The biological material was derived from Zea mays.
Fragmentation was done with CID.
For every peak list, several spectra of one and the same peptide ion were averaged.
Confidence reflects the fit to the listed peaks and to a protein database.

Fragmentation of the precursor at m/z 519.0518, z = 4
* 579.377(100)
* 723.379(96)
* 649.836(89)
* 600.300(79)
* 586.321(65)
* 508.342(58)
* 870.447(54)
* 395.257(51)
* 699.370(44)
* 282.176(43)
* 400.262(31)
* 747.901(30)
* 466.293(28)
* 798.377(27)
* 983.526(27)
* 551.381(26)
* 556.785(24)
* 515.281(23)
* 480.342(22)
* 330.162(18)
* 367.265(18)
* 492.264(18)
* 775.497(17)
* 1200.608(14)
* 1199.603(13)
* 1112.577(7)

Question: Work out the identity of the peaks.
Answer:
y3: 400.262
y4: 515.281
y5: 586.321
y6: 723.379
y7: 870.447
y8: 983.526
y8++: 492.264
y9: 1112.577
y9++: 556.785
y10: 1199.603
y10++: 600.300
y11++: 649.836
y12++: 699.370
y13++: 747.901
b3: 282.176
b4: 395.257
b5: 508.342
b6: 579.377
b8: 775.497
a4: 367.265
a5: 480.342
a6: 551.381
SEL internal: 330.162
y10 isotope: 1200.608

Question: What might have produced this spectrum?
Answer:
* PLALLAPVVSELFHADKPR, very high